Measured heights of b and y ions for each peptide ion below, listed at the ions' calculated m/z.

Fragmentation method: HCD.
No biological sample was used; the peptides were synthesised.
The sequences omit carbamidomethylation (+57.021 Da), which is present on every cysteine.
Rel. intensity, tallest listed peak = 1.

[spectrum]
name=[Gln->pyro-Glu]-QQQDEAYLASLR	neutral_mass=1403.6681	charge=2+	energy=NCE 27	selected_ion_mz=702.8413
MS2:
1165.585 0.05 = y10
1037.526 0.39 = y9
1030.448 0.03 = b9
959.411 0.08 = b8
922.499 0.27 = y8
846.326 0.29 = b7
793.457 0.92 = y7
722.420 1.00 = y6
683.263 0.75 = b6
612.226 0.51 = b5
583.296 0.11 = y10(2+)
559.356 0.86 = y5
483.183 0.54 = b4
446.272 0.89 = y4
375.235 0.76 = y3
368.156 0.57 = b3
288.203 0.16 = y2
240.098 0.32 = b2
175.119 0.14 = y1

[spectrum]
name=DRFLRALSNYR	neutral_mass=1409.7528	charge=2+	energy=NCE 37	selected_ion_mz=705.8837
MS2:
1139.632 0.03 = y9
723.378 0.27 = y6
652.341 0.20 = y5
648.370 1.00 = y10(2+)
618.828 0.32 = b10(2+)
570.320 0.25 = y9(2+)
539.257 0.07 = y4
537.296 0.05 = b9(2+)
452.225 0.03 = y3
338.182 0.09 = y2
272.135 0.10 = b2
175.119 0.74 = y1

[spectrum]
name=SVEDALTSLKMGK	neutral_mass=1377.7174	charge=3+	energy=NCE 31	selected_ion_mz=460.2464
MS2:
1063.582 0.04 = y10
948.555 0.11 = y9
877.518 0.22 = y8
764.433 1.00 = y7
663.386 0.57 = y6
596.816 0.38 = y11(2+)
588.302 0.27 = b11(2+)
576.354 0.18 = y5
532.294 0.22 = y10(2+)
502.214 0.02 = b5
474.781 0.20 = y9(2+)
463.270 0.25 = y4
439.262 0.14 = y8(2+)
382.720 0.19 = y7(2+)
335.175 0.28 = y3
332.197 0.04 = y6(2+)
316.150 0.03 = b3
204.134 0.19 = y2
187.108 0.60 = b2
147.113 0.11 = y1

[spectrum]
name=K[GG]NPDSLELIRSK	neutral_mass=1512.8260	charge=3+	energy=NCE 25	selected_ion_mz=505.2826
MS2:
1157.652 0.01 = y10
1011.511 0.02 = b8
945.573 0.03 = y8
898.427 0.08 = b7
858.541 0.02 = y7
769.384 0.09 = b6
745.457 0.21 = y6
684.367 0.03 = b11(2+)
656.300 0.14 = b5
640.852 0.01 = b10(2+)
636.351 0.16 = y11(2+)
616.414 0.23 = y5
579.330 1.00 = y10(2+)
569.268 0.03 = b4
530.803 0.02 = y9(2+)
506.259 0.02 = b8(2+)
503.330 0.20 = y4
473.290 0.09 = y8(2+)
449.717 0.03 = b7(2+)
429.774 0.02 = y7(2+)
390.246 0.06 = y3
385.196 0.01 = b6(2+)
373.232 0.08 = y6(2+)
357.188 0.10 = b2
328.654 0.02 = b5(2+)
308.711 0.08 = y5(2+)
285.138 0.01 = b4(2+)
252.169 0.01 = y4(2+)
234.145 0.02 = y2
147.113 0.03 = y1

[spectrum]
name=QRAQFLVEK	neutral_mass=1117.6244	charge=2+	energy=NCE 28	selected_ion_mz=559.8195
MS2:
972.526 0.73 = b8
843.484 1.00 = b7
834.472 0.05 = y7
744.415 0.74 = b6
635.376 0.05 = y5
631.331 0.38 = b5
488.308 0.06 = y4
486.767 0.04 = b8(2+)
484.263 0.12 = b4
422.245 0.07 = b7(2+)
375.224 0.24 = y3
372.711 0.22 = b6(2+)
356.204 0.02 = b3
316.169 0.13 = b5(2+)
285.167 0.05 = b2
276.155 0.52 = y2
147.113 0.58 = y1

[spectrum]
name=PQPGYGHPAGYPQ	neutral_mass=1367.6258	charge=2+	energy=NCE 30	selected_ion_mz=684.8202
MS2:
1143.522 0.91 = y11
1125.511 0.20 = b11
1046.469 0.04 = y10
989.448 0.02 = y9
962.448 0.03 = b10
905.426 0.02 = b9
834.389 0.01 = b8
826.384 0.03 = y8
769.363 0.02 = y7
737.337 0.17 = b7
632.304 0.25 = y6
572.265 0.14 = y11(2+)
563.259 0.03 = b11(2+)
481.728 0.02 = b10(2+)
407.193 0.03 = y3
244.129 0.94 = y2
226.119 1.00 = b2
147.076 0.11 = y1

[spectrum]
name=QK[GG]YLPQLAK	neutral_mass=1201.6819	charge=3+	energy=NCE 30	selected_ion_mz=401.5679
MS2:
832.493 0.03 = y7
744.404 0.01 = b5
669.429 0.05 = y6
647.351 0.09 = b4
556.345 1.00 = y5
534.267 0.19 = b3
459.293 0.18 = y4
371.204 0.06 = b2
331.234 0.36 = y3
324.179 0.02 = b4(2+)
278.676 0.38 = y5(2+)
267.637 0.02 = b3(2+)
218.150 0.22 = y2
186.106 0.01 = b2(2+)
147.113 0.24 = y1

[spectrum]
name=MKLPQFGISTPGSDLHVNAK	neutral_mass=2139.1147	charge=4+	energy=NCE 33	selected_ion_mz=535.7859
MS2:
1225.617 0.02 = y12
1037.537 0.23 = y10
940.485 0.15 = y9
915.512 0.04 = b8
884.455 0.04 = y17(2+)
883.463 0.05 = y8
802.428 0.13 = b7
796.431 0.04 = y7
745.407 0.02 = b6
681.404 0.06 = y6
613.312 0.02 = y12(2+)
598.338 0.04 = b5
569.796 0.08 = y11(2+)
568.320 0.11 = y5
552.299 0.02 = b10(2+)
519.272 1.00 = y10(2+)
470.746 0.09 = y9(2+)
442.235 0.05 = y8(2+)
431.261 0.10 = y4
373.227 0.09 = b3
346.517 0.10 = y10(3+)
341.206 0.04 = y6(2+)
332.193 0.11 = y3
299.673 0.02 = b5(2+)
284.664 0.03 = y5(2+)
260.143 0.08 = b2
218.150 0.05 = y2
147.113 0.06 = y1

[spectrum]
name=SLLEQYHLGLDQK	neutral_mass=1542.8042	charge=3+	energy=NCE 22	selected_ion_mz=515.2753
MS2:
728.893 0.01 = y12(2+)
672.351 1.00 = y11(2+)
615.809 0.23 = y10(2+)
560.304 0.02 = y5
551.288 0.05 = y9(2+)
487.259 0.02 = y8(2+)
314.207 0.04 = b3
275.171 0.08 = y2
201.123 0.32 = b2

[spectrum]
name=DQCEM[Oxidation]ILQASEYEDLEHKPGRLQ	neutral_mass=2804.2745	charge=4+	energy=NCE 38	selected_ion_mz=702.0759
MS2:
1192.643 0.03 = y10
1077.616 0.05 = y9
964.532 0.09 = y8
886.434 0.03 = y15(2+)
835.490 0.19 = y7
793.286 0.06 = b6
742.878 0.02 = y12(2+)
698.431 0.25 = y6
680.201 0.16 = b5
661.347 0.04 = y11(2+)
596.825 0.04 = y10(2+)
570.336 1.00 = y5
539.312 0.03 = y9(2+)
533.166 0.11 = b4
473.283 0.05 = y4
418.248 0.04 = y7(2+)
416.262 0.02 = y3
404.123 0.07 = b3
260.160 0.07 = y2
244.093 0.27 = b2
147.076 0.42 = y1

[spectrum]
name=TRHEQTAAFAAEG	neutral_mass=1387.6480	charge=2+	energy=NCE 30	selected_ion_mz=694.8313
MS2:
1184.581 0.18 = b11
1113.544 0.18 = b10
1042.506 0.20 = b9
895.438 0.36 = b8
824.401 0.12 = b7
657.315 0.10 = b12(2+)
652.316 0.06 = b5
592.794 0.38 = b11(2+)
557.275 1.00 = b10(2+)
524.258 0.05 = b4
521.757 0.83 = b9(2+)
494.225 0.04 = y5
448.223 1.00 = b8(2+)
412.704 0.25 = b7(2+)
377.186 0.07 = b6(2+)
347.156 0.04 = y4
276.119 0.08 = y3
205.082 0.10 = y2

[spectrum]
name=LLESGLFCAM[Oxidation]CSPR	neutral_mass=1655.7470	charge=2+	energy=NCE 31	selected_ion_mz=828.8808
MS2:
1430.586 0.32 = y12
1301.544 0.46 = y11
1214.511 0.33 = y10
1157.490 0.20 = y9
1044.406 1.00 = y8
897.338 0.88 = y7
772.339 0.04 = y13(2+)
760.424 0.04 = b7
737.307 0.43 = y6
715.797 0.03 = y12(2+)
666.270 0.23 = y5
651.275 0.03 = y11(2+)
613.356 0.08 = b6
579.249 0.02 = y9(2+)
522.707 0.13 = y8(2+)
519.234 0.20 = y4
500.271 0.19 = b5
449.172 0.05 = y7(2+)
443.250 0.06 = b4
359.204 0.24 = y3
356.218 0.16 = b3
272.172 0.28 = y2
227.175 0.69 = b2
175.119 0.07 = y1

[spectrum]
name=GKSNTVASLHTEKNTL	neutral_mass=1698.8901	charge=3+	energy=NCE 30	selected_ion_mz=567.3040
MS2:
1113.590 0.23 = y10
1042.553 0.08 = y9
858.468 0.15 = b9
842.437 0.31 = y7
757.894 0.38 = y14(2+)
745.384 0.15 = b8
734.381 0.15 = b14(2+)
714.378 0.15 = y13(2+)
705.378 0.38 = y6
677.360 0.15 = b13(2+)
657.357 0.23 = y12(2+)
606.833 0.15 = y11(2+)
604.330 0.15 = y5
557.299 0.23 = y10(2+)
548.791 0.15 = b11(2+)
521.780 0.15 = y9(2+)
498.267 0.15 = b10(2+)
475.287 0.08 = y4
421.722 0.15 = y7(2+)
273.156 0.15 = b3
233.150 0.31 = y2
186.124 1.00 = b2

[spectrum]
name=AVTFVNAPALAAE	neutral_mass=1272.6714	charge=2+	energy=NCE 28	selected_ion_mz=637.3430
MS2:
1126.625 0.06 = b12
1055.588 0.21 = b11
984.551 0.29 = b10
871.467 0.35 = b9
855.457 0.05 = y9
800.430 0.02 = b8
756.389 0.07 = y8
703.377 0.37 = b7
642.346 0.12 = y7
632.340 0.09 = b6
571.309 0.44 = y6
518.297 0.14 = b5
474.256 0.01 = y5
419.229 0.15 = b4
403.219 0.06 = y4
290.135 0.18 = y3
272.160 0.14 = b3
219.098 1.00 = y2
171.113 0.20 = b2
148.060 0.89 = y1